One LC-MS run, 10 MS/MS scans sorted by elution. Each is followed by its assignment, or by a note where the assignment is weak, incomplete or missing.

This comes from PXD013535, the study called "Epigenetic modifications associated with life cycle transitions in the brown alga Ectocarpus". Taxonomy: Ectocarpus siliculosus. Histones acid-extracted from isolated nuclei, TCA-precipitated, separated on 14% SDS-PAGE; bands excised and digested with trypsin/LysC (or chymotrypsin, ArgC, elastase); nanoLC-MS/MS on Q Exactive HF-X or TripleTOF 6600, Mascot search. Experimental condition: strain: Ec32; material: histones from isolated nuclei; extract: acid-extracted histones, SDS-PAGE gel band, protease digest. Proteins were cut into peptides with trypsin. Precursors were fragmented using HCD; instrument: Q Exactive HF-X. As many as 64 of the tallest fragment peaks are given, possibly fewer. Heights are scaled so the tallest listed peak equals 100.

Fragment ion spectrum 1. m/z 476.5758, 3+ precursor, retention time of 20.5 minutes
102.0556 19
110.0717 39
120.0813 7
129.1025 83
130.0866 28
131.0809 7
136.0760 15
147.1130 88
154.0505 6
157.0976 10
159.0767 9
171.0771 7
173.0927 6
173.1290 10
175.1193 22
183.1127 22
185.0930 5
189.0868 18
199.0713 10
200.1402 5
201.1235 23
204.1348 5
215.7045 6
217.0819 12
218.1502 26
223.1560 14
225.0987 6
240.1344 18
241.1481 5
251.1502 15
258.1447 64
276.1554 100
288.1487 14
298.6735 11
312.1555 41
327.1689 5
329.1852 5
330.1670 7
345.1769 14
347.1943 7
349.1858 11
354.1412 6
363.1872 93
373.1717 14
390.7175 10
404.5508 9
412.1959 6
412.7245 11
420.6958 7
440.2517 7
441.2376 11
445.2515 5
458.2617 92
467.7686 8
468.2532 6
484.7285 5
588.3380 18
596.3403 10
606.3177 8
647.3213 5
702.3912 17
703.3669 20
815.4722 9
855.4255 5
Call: SEHSKGVN(deam)GALEAK (firm)
Calculated mass: 1426.7052 Da
Bond coverage: 8 of 13
Ion assignments: 102.0556 (immonium E), 110.0717 (immonium H), 129.1025 (y1-H2O), 130.0866 (y1-NH3), 147.1130 (y1), 189.0868 (a2), 199.0713 (b2-H2O), 200.1402 (y2-H2O), 201.1235 (y2-NH3), 217.0819 (b2), 218.1502 (y2), 329.1852 (y3-H2O), 330.1670 (y3-NH3), 347.1943 (y3), 354.1412 (b3), 363.1872 (b7^2), 404.5508 (y12^3), 420.6958 (b8^2), 484.7285 (b10^2), 588.3380 (y6), 606.3177 (y12^2), 703.3669 (y7)

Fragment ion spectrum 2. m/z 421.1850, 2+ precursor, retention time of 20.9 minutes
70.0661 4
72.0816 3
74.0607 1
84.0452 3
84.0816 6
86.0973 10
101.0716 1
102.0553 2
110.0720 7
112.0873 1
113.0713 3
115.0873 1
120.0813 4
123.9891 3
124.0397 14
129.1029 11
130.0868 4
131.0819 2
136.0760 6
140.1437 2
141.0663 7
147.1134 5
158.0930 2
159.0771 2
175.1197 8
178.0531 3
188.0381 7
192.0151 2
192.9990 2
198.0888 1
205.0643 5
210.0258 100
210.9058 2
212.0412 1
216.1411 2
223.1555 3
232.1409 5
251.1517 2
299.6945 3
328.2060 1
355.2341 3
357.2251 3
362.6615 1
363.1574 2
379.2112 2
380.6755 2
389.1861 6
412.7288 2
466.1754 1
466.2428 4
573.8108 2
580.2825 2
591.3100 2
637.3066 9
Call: GM(ox)GNSFGR (good)
Calculated mass: 840.3548 Da
Bond coverage: 6 of 7
Ion assignments: 112.0873 (immonium R-NH3), 120.0813 (immonium F), 141.0663 (b2-CH4SO), 158.0930 (y1-NH3), 175.1197 (y1), 198.0888 (b3-CH4SO), 205.0643 (b2), 232.1409 (y2), 379.2112 (y3), 389.1861 (parent-CH4SO^2), 466.2428 (y4), 580.2825 (y5), 637.3066 (y6)

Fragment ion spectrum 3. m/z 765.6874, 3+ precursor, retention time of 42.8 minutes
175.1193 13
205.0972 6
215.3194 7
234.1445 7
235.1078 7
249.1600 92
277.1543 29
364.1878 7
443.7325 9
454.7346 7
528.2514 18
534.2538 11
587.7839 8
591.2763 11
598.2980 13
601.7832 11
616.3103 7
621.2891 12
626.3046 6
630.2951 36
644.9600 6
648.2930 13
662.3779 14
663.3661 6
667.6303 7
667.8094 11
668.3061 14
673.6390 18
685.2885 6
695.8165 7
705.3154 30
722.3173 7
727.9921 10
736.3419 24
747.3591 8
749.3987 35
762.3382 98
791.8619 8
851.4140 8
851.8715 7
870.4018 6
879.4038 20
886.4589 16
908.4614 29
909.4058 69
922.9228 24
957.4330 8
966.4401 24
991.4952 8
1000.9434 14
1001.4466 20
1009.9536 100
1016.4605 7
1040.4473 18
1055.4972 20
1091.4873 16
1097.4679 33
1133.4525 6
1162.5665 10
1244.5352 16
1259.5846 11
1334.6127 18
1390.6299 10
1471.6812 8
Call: LYSSSGTQHGDFEHSSLLC(pam)R (fair)
Ion assignments: 175.1193 (y1), 249.1600 (a2), 277.1543 (b2), 364.1878 (b3), 443.7325 (y7^2), 630.2951 (y10-H2O^2), 667.8094 (y11^2), 668.3061 (y11^2+i), 673.6390 (y18^3), 727.9921 (y19^3), 736.3419 (y12^2), 749.3987 (y6), 791.8619 (y13-NH3^2), 870.4018 (y15-H2O^2), 879.4038 (y15^2), 886.4589 (y7), 922.9228 (y16^2), 957.4330 (y17-H2O^2), 966.4401 (y17^2), 1000.9434 (y18-H2O^2), 1001.4466 (y18-H2O^2+i), 1009.9536 (y18^2), 1091.4873 (y19^2), 1162.5665 (y9), 1259.5846 (y10-H2O), 1334.6127 (y11), 1471.6812 (y12)

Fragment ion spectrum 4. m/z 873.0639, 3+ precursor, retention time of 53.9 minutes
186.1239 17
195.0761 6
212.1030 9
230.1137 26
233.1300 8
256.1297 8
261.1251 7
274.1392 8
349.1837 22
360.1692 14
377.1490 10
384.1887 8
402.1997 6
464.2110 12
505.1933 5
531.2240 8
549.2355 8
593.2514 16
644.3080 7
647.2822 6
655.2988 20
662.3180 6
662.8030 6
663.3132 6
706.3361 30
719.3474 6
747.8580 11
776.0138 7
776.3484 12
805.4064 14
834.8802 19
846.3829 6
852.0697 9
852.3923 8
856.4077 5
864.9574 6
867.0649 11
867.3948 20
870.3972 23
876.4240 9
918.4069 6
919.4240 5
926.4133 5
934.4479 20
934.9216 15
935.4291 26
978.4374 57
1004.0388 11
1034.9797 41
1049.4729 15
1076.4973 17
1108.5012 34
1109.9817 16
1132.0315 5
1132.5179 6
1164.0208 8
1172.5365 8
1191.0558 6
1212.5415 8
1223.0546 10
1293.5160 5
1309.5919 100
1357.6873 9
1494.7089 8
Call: TATQM(ox)LSEAC(pam)GKPYDEVLEDSSR (good)
Calculated mass: 2616.1683 Da
Bond coverage: 19 of 22
Ion assignments: 186.1239 (GK internal), 212.1030 (TQ-H2O internal), 230.1137 (TQ internal), 233.1300 (M(ox)L-CO internal), 256.1297 (b3-H2O), 261.1251 (M(ox)L internal), 274.1392 (b3), 349.1837 (y3), 360.1692 (C(pam)GK internal), 377.1490 (TQM(ox) internal), 384.1887 (b4-H2O), 402.1997 (b4), 464.2110 (y4), 505.1933 (PYDE internal), 531.2240 (b5-H2O), 549.2355 (b5), 593.2514 (y5), 644.3080 (b6-H2O), 655.2988 (y11^2), 662.3180 (b6), 706.3361 (y6), 719.3474 (y12^2), 747.8580 (y13^2), 776.3484 (b14-NH3^2), 805.4064 (y7), 834.8802 (y14^2), 867.0649 (parent-H2O^3), 867.3948 (parent-NH3^3), 870.3972 (y15^2), 926.4133 (y16-NH3^2), 934.4479 (y8), 934.9216 (y16^2), 935.4291 (y16^2+i), 978.4374 (y17^2), 1034.9797 (y18^2), 1049.4729 (y9), 1076.4973 (y19-CH4SO^2), 1108.5012 (y19^2), 1164.0208 (y20-NH3^2), 1172.5365 (y20^2), 1191.0558 (y21-CH4SO^2), 1212.5415 (y10), 1223.0546 (y21^2), 1309.5919 (y11), 1494.7089 (y13)

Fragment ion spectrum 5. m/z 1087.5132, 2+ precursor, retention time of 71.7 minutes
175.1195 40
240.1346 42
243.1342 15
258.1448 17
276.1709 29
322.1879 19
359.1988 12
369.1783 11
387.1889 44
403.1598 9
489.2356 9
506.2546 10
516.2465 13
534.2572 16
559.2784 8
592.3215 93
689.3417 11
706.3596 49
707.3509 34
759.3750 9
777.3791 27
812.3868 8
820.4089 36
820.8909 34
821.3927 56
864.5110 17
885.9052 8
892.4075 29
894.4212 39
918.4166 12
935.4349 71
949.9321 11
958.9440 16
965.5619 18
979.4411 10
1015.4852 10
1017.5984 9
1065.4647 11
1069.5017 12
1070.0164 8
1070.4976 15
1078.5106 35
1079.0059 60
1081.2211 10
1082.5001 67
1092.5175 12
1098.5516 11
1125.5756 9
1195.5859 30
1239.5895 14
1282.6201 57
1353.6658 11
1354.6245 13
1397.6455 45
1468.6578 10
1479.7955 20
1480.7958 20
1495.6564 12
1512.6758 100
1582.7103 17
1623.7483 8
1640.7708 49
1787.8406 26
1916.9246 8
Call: GSIEFKDDSLFNNN(deam)GNVFR (tentative) / GSIEFKDDSLFN(deam)NNGNVFR (speculative) / GSIEFKDDSLFNN(deam)NGNVFR (speculative)
Ion assignments, assuming the first: 175.1195 (y1), 240.1346 (b3-H2O), 243.1342 (IE internal), 258.1448 (b3), 276.1709 (FK internal), 322.1879 (y2), 369.1783 (b4-H2O), 387.1889 (b4), 516.2465 (b5-H2O), 534.2572 (b5), 592.3215 (y5), 707.3509 (y6), 759.3750 (b7-H2O), 777.3791 (b7), 820.8909 (y14^2), 821.3927 (y7), 885.9052 (y15-NH3^2), 892.4075 (b8), 894.4212 (y15^2), 918.4166 (y8-NH3), 935.4349 (y8), 949.9321 (y16-H2O^2), 958.9440 (y16^2), 979.4411 (b9), 1015.4852 (y17^2), 1078.5106 (parent-H2O^2), 1079.0059 (parent-NH3^2), 1082.5001 (y9), 1092.5175 (b10), 1195.5859 (y10), 1239.5895 (b11), 1282.6201 (y11), 1397.6455 (y12), 1495.6564 (y13-NH3), 1512.6758 (y13), 1582.7103 (b14), 1623.7483 (y14-NH3), 1640.7708 (y14), 1787.8406 (y15)

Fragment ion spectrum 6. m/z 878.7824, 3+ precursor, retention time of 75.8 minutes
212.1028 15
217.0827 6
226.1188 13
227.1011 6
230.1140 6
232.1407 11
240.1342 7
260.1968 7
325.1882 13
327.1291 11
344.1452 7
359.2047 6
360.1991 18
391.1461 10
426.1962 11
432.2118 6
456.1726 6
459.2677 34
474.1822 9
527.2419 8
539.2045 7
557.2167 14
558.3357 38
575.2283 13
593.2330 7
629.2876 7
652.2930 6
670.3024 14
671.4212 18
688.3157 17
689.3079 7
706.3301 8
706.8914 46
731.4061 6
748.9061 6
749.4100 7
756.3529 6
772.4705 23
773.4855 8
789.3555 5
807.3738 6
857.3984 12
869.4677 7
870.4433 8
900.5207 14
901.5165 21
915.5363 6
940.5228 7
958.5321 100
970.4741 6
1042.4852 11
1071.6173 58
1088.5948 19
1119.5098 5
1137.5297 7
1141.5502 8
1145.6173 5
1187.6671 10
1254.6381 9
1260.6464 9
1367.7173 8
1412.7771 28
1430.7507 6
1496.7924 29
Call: SSDTTTITTQTPDNVIGETLVVQGR at M+1 (firm)
Calculated mass: 2632.3192 Da
Bond coverage: 13 of 24
Ion assignments: 212.1028 (TQ-H2O internal), 217.0827 (DT internal), 230.1140 (TQ internal), 232.1407 (y2), 327.1291 (PDN internal), 360.1991 (y3), 391.1461 (b4), 426.1962 (PDNV internal), 432.2118 (TTQT internal), 459.2677 (y4), 474.1822 (b5-H2O), 558.3357 (y5), 575.2283 (b6-H2O), 671.4212 (y6), 688.3157 (b7-H2O), 706.3301 (b7), 748.9061 (y14^2), 749.4100 (y14^2+i), 772.4705 (y7), 789.3555 (b8-H2O), 807.3738 (b8), 901.5165 (y8), 940.5228 (y9-H2O), 958.5321 (y9), 1071.6173 (y10), 1119.5098 (b11-H2O), 1137.5297 (b11)

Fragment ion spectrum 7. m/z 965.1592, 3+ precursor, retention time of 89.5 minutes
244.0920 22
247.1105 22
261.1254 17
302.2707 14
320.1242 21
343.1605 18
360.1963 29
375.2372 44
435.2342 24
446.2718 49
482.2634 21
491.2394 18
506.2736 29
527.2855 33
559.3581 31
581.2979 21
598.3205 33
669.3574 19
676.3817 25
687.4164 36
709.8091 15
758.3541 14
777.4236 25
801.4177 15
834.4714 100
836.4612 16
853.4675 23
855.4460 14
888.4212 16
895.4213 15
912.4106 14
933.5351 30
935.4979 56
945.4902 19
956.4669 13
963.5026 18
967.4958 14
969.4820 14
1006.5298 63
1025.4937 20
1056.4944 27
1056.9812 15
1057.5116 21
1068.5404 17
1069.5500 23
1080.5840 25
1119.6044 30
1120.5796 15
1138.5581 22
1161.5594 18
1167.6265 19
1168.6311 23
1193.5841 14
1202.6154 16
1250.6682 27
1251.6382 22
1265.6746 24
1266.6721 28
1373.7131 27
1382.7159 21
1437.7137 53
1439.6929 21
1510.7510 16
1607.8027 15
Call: AIENVAIAAESSEGIGDGQM(ox)VFQLASLR at M+1 (good)
Calculated mass: 2891.4335 Da
Bond coverage: 14 of 27
Ion assignments: 343.1605 (ENV internal), 375.2372 (y3), 446.2718 (y4), 527.2855 (b5), 559.3581 (y5), 581.2979 (b6-NH3), 598.3205 (b6), 687.4164 (y6), 834.4714 (y7), 836.4612 (b9-NH3), 853.4675 (b9), 933.5351 (y8), 1069.5500 (b11), 1080.5840 (y9), 1138.5581 (b12-H2O), 1265.6746 (y11), 1266.6721 (y11+i), 1373.7131 (y13-CH4SO), 1437.7137 (y13), 1607.8027 (y15)

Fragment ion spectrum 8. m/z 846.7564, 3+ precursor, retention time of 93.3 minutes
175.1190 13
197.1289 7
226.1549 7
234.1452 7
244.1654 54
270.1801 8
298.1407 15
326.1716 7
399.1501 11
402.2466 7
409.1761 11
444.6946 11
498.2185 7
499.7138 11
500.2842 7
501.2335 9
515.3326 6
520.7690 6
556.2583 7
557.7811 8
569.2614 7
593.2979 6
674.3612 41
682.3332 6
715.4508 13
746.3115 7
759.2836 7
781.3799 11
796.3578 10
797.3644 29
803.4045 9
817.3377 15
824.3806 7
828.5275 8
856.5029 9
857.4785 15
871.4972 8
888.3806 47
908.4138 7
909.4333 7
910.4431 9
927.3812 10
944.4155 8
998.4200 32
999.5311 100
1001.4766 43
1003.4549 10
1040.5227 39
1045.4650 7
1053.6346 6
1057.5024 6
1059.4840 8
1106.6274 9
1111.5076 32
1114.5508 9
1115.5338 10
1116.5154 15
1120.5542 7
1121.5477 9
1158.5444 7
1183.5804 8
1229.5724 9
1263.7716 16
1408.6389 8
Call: W(ox)GPTEGDPAAIVESIPVEPPTGFR (speculative) / WGP(ox)TEGDPAAIVESIPVEPPTGFR (speculative)
Ion assignments, assuming the first: 175.1190 (y1), 326.1716 (PVE internal), 399.1501 (EGDP internal), 674.3612 (y6), 803.4045 (y7), 927.3812 (b9), 998.4200 (b10), 999.5311 (y9), 1111.5076 (b11), 1408.6389 (b14-H2O)

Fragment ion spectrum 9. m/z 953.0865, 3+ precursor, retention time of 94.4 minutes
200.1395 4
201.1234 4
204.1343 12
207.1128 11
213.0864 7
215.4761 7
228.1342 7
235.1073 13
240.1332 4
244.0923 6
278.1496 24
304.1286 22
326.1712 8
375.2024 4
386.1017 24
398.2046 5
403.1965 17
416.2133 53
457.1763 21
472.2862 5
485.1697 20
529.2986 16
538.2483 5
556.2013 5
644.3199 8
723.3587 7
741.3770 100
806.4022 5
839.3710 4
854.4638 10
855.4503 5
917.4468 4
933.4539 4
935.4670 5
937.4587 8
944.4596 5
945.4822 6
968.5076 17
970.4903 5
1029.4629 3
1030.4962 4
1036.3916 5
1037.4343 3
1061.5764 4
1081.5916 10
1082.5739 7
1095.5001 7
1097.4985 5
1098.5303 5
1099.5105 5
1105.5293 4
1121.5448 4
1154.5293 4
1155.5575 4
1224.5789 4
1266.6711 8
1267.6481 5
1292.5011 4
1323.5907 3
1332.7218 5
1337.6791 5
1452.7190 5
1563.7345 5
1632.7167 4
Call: AYC(triox)VASFDDGAEQDAGQLNIPDLPDGK (good)
Calculated mass: 2856.2396 Da
Bond coverage: 14 of 26
Ion assignments: 200.1395 (LN-CO internal), 204.1343 (y2), 207.1128 (a2), 213.0864 (PD internal), 228.1342 (LN internal), 235.1073 (b2), 244.0923 (QD internal), 326.1712 (IPD internal), 386.1017 (b3), 398.2046 (y4-H2O), 416.2133 (y4), 457.1763 (a4), 485.1697 (b4), 529.2986 (y5), 538.2483 (PDLPD internal), 556.2013 (b5), 644.3199 (y6), 723.3587 (y7-H2O), 741.3770 (y7), 854.4638 (y8), 968.5076 (y9), 1081.5916 (y10), 1099.5105 (y21-NH3^2), 1266.6711 (y12), 1452.7190 (y14)

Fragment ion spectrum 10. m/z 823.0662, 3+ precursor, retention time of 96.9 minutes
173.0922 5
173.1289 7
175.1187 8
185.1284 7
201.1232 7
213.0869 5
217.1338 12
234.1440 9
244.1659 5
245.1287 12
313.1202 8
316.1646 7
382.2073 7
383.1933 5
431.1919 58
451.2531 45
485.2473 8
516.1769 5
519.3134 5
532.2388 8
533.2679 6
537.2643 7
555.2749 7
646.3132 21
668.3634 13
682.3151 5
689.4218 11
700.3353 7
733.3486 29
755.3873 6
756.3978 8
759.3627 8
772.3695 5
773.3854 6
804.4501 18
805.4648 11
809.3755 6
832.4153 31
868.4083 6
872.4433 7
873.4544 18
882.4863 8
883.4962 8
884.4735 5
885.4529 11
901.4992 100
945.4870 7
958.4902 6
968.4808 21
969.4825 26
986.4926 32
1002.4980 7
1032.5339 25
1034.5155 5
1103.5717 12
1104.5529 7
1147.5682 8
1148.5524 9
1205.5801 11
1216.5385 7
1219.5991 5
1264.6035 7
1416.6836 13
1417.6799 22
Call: QAADM(ox)ILLDDNFASIVSGVEEGR at M+1 (good)
Calculated mass: 2465.1744 Da
Bond coverage: 10 of 22
Ion assignments: 175.1187 (y1), 516.1769 (b5-NH3), 646.3132 (y6), 733.3486 (y7), 759.3627 (b7), 832.4153 (y8), 872.4433 (b8), 873.4544 (b8+i), 945.4870 (y9), 958.4902 (y18-H2O^2), 969.4825 (b9-H2O), 1032.5339 (y10), 1103.5717 (y11), 1216.5385 (b11)